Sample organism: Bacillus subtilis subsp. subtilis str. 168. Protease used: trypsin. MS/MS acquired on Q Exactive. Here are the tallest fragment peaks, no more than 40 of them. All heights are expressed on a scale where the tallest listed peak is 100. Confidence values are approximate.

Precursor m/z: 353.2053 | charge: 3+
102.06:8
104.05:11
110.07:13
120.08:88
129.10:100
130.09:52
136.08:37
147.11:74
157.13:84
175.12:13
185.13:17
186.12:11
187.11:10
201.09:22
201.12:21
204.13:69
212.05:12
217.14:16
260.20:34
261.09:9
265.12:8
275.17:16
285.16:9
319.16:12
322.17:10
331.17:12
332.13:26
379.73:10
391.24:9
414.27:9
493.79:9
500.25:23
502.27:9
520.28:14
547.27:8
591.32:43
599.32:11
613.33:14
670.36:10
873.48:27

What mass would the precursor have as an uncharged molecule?
1056.594 Da, calculated as (m/z − 1.00728) × 3.

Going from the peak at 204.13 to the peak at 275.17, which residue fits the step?
The residue matching the gap of 71.04 is alanine (A), residue mass 71.04.

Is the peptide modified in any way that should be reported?
Yes, this peptide carries deamidation on N3.

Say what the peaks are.
147.11 y1 | 204.13 y2 | 275.17 y3 | 379.73 y7^2+ | 873.48 y8 | 493.79 y9^2+ | 185.13 b2 | 129.10 y1-H2O | 130.09 y1-NH3 | 186.12 y2-H2O | 187.11 y2-NH3 | 157.13 a2 | 500.25 int. N[Deamidated]RLD

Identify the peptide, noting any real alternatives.
- ALN[Deamidated]RLDVAGK | high